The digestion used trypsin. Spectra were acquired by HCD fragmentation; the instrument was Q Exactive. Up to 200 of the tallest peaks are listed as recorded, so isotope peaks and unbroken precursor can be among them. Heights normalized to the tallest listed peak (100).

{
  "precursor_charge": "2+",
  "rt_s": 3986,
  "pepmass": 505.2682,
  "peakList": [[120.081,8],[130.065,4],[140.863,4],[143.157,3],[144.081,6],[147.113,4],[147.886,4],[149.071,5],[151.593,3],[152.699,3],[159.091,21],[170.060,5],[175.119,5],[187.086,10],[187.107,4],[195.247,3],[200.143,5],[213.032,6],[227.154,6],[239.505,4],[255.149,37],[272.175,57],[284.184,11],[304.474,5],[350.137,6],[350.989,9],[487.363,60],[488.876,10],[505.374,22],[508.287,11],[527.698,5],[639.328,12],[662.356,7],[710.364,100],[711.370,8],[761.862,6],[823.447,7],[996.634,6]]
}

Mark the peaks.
[(175.12, "y1"), (508.29, "y4"), (639.33, "y5"), (710.36, "y6"), (823.45, "y7"), (272.18, "a2"), (159.09, "immonium W"), (711.37, "y6 isotope")]

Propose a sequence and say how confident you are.
1. WIAMLYGR, 0.99